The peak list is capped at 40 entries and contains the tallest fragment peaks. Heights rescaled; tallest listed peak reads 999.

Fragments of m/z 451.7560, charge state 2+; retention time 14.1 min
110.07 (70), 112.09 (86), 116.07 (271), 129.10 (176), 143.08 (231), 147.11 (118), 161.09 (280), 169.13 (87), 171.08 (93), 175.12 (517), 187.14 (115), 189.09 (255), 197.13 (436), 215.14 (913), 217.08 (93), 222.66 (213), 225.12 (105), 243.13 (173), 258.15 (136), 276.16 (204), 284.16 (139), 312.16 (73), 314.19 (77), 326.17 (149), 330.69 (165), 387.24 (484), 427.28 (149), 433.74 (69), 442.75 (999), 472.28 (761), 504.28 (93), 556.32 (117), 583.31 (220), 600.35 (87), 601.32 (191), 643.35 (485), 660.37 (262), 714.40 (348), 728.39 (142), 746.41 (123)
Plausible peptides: unidentified
Neutral mass: 901.497 Da

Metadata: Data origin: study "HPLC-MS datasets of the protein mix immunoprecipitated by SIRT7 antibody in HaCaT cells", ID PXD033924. Sample organism: Homo sapiens. Sample details: strain: HaCaT; material: keratinocyte cell lysate; medium: DMEM with 10% fetal bovine serum. Enzymatic digestion was performed using trypsin. Acquisition: HCD on Orbitrap Fusion.